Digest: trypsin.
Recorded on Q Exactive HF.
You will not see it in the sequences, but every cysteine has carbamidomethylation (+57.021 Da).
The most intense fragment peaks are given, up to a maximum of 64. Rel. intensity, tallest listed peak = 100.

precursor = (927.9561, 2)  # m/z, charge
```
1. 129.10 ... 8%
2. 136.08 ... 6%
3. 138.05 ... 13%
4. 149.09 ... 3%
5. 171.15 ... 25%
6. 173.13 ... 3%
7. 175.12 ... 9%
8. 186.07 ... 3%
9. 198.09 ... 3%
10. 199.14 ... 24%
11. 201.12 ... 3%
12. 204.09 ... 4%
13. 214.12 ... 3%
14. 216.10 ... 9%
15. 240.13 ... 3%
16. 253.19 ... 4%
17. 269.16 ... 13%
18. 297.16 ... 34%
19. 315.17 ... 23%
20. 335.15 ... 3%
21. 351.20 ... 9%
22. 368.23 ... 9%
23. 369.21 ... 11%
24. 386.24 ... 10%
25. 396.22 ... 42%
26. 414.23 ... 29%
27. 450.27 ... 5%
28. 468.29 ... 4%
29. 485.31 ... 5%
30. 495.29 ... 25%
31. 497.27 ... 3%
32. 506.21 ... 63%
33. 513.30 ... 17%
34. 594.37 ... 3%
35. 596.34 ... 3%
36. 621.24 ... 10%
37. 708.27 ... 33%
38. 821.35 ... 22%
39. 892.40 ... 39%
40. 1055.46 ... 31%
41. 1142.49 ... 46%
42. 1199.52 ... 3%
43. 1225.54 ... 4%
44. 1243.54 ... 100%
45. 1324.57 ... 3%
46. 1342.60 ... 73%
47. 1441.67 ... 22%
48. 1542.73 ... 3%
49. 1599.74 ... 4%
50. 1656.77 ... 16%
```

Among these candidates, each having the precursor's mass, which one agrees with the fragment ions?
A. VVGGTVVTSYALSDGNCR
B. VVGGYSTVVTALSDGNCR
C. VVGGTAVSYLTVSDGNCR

(A)
Tally of matched b and y ions: 18 for A, 11 for B and 11 for C.

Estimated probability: 0.99
Assignments: 175.12 [y1+ +R] | 335.15 [y2+ +C] | 506.21 [y4+ +GN] | 621.24 [y5+ +D] | 708.27 [y6+ +S] | 821.35 [y7+ +L] | 892.40 [y8+ +A] | 1055.46 [y9+ +Y] | 1142.49 [y10+ +S] | 1243.54 [y11+ +T] | 1342.60 [y12+ +V] | 1441.67 [y13+ +V] | 1542.73 [y14+ +T] | 1599.74 [y15+ +G] | 1656.77 [y16+ +G] | 199.14 [b2+ +VV] | 414.23 [b5+ +GGT] | 513.30 [b6+ +V] | 1225.54 [y11-H2O+] | 396.22 [b5-H2O+] | 495.29 [b6-H2O+] | 594.37 [b7-H2O+] | 171.15 [a2+] | 386.24 [a5+] | 485.31 [a6+] | 173.13 [internal TV-CO] | 198.09 [internal GGT-H2O] | 201.12 [internal TV] | 214.12 [internal VGG] | 216.10 [internal GGT] | 315.17 [internal VGGT] | 136.08 [imm. Y]